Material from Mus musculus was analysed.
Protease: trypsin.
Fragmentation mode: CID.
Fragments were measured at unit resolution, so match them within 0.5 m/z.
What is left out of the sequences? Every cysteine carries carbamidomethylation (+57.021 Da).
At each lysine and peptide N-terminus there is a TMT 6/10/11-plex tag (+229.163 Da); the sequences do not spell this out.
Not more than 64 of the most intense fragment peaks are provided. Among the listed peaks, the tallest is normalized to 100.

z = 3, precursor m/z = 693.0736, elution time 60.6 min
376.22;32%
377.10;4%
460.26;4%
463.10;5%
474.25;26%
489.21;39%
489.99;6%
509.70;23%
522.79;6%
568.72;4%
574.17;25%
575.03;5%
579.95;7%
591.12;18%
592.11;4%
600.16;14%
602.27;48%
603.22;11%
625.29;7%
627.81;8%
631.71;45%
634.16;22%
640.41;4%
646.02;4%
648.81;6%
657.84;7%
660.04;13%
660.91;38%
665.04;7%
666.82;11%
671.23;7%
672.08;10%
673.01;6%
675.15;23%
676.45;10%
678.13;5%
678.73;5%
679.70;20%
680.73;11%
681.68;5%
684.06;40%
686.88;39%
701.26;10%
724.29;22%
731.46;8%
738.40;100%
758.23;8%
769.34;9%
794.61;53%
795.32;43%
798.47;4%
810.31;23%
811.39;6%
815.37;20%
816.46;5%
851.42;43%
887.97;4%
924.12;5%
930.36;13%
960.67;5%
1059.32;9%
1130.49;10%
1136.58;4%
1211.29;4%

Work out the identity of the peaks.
{"y1+": 376.22, "y1+ isotope": 377.10, "b6++": 474.25, "y2+": 489.21, "b7++": 509.70, "b8++": 574.17, "b3+": 600.16, "y3+": 602.27, "y3+ isotope": 603.22, "y10-H2O++": 625.29, "b9++": 631.71, "y10++": 634.16, "b10++": 660.04, "b11-H2O++": 679.70, "parent-H2O+++": 686.88, "y4+": 701.26, "b12++": 738.40, "y5+": 758.23, "b13++": 794.61, "b5+": 810.31, "b5+ isotope": 811.39, "y6+": 815.37, "y6+ isotope": 816.46, "b14++": 851.42, "y7+ or b6-NH3+": 930.36, "y8+": 1059.32, "y9+": 1130.49}

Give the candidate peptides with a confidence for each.
#1 ELQPIHAEDGGVLLK 99%

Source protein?
Serine/threonine-protein kinase RIO1 (Riok1, Q922Q2), residues 28 to 42.

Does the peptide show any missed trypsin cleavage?
No, none.

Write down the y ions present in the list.
y1, y2, y3, y4, y5, y6, y8, y9 and y10.

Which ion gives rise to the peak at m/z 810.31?
Ion: b5+. m/z: 810.31. Corresponds to the first 5 residues (ELQPI), charge 1+.